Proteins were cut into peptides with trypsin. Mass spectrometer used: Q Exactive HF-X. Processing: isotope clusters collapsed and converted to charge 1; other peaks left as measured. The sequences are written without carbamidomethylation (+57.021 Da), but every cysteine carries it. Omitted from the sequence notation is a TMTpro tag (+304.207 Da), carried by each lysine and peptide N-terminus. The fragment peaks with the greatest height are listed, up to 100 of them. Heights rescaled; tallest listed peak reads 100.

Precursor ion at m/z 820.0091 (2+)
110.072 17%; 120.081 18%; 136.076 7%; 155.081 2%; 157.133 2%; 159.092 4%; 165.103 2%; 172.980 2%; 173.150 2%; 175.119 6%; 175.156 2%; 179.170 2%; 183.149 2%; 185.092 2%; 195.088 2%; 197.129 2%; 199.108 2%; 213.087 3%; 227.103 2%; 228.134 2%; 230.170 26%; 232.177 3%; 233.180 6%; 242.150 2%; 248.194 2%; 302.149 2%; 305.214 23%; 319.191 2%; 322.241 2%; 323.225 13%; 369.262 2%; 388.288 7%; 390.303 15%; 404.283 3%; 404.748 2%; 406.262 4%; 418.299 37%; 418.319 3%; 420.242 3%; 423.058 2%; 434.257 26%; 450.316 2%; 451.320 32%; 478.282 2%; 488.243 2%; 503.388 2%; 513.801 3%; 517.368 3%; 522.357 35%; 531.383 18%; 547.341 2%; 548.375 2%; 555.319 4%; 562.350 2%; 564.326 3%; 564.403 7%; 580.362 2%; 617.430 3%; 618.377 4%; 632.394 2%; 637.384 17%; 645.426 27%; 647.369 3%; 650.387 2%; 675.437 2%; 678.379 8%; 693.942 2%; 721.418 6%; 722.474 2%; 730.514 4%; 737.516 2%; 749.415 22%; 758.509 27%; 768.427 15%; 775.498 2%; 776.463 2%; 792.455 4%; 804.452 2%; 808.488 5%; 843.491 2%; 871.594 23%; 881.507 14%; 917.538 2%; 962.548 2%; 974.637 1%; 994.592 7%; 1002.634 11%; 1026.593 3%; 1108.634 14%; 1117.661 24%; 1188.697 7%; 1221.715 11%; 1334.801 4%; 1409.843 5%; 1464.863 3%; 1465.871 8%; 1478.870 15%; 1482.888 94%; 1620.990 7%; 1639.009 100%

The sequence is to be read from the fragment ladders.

From precursor m/z 820.0091 and charge 2+, the neutral mass comes to 1638.004 Da.

y series (read from the C-terminus; start 19.018, water plus a proton):
y1 451.320: +432.302 = K(+304.21)
y2 522.357: +71.037 = A
y3 637.384: +115.027 = D
y4 768.427: +131.043 = M
y5 881.507: +113.080 = L/I
y6 994.592: +113.085 = L/I
y7 1108.634: +114.042 = N
y8 1221.715: +113.081 = L/I
The whole peptide (MH+) lies 417.30 above the last y ion, matching L/I with the terminal +304.21

Here is the b series, read from the N-terminus and starting from a proton (1.007):
b1 418.299: +417.292 = L/I with the terminal +304.21
b2 531.383: +113.084 = L/I
b3 645.426: +114.043 = N
b4 758.509: +113.083 = L/I
b5 871.594: +113.085 = L/I
b6 1002.634: +131.040 = M
b7 1117.661: +115.027 = D
b8 1188.697: +71.036 = A
Remaining mass between the last b ion and MH+ - H2O: 432.30 = K(+304.21)

The spectrum matches LLNLLMDAK, whose calculated mass is 1638.004 Da. Telling L from I takes more than these masses.

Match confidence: 99%
Peak annotations: [(1639.01, "p"), (418.30, "b1"), (522.36, "y2"), (451.32, "y1"), (645.43, "b3"), (758.51, "b4"), (1117.66, "b7"), (871.59, "b5"), (305.21, "whole tag"), (531.38, "b2"), (637.38, "y3"), (390.30, "a1"), (768.43, "y4"), (1108.63, "y7"), (881.51, "y5"), (1221.72, "y8"), (1002.63, "b6"), (1188.70, "b8"), (994.59, "y6"), (730.51, "a4"), (617.43, "a3"), (503.39, "a2"), (974.64, "a6")]